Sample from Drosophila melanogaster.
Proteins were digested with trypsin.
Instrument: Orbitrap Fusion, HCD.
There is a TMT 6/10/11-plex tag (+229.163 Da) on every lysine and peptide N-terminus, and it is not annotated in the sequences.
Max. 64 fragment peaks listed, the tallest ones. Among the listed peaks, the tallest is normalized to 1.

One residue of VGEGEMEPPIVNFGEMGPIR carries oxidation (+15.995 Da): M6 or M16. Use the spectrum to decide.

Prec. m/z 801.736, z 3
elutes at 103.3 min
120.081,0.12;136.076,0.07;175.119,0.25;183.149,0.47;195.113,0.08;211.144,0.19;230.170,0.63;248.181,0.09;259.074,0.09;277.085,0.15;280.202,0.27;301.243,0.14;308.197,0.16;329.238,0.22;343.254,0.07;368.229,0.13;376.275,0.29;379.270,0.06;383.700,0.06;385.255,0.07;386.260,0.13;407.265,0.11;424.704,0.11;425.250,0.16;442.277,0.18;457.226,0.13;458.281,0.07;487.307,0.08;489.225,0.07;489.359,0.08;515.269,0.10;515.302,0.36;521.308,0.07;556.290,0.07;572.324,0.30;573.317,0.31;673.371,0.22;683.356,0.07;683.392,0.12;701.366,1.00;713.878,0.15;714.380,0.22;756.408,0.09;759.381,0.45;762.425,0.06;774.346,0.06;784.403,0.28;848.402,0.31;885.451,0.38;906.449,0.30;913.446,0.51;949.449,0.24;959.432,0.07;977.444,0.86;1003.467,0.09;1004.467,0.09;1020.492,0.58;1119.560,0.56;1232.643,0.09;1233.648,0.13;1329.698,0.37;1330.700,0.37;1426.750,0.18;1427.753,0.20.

Judged by b7 at 977.444, y9 at 1020.492 and y10 at 1119.560, the fit is to M6 and not to M16. The modification is placed on M6, which gives VGEGEM[Oxidation]EPPIVNFGEMGPIR.

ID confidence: 99%
Fragment assignments:
ion	m/z
y1	175.119
y3	385.255
y4	442.277
y5	573.317
y7	759.381
y8	906.449
y9	1020.492
y10	1119.560
y11	1232.643
y12	1329.698
y13	1426.750
y13(2+)	713.878
b1	329.238
b2	386.260
b3	515.302
b4	572.324
b5	701.366
b6	848.402
b7	977.444
y3-NH3	368.229
y4-NH3	425.250
y5-NH3	556.290
y9-NH3	1003.467
b5-H2O	683.356
b6-CH4SO	784.403
b7-CH4SO	913.446
b7-H2O	959.432
a1	301.243
a3	487.307
a5	673.371
a7	949.449
int PI-CO	183.149
int PP	195.113
int PI	211.144
int EM[Oxidation]-H2O	259.074
int EM[Oxidation]	277.085
int PPI	308.197
int PPIV	407.265
int PPIVN	521.308
F immonium	120.081
whole tag	230.170
y13(2+) M+1	714.380
y9-NH3 M+1	1004.467
y11 M+1	1233.648
y12 M+1	1330.700
y13 M+1	1427.753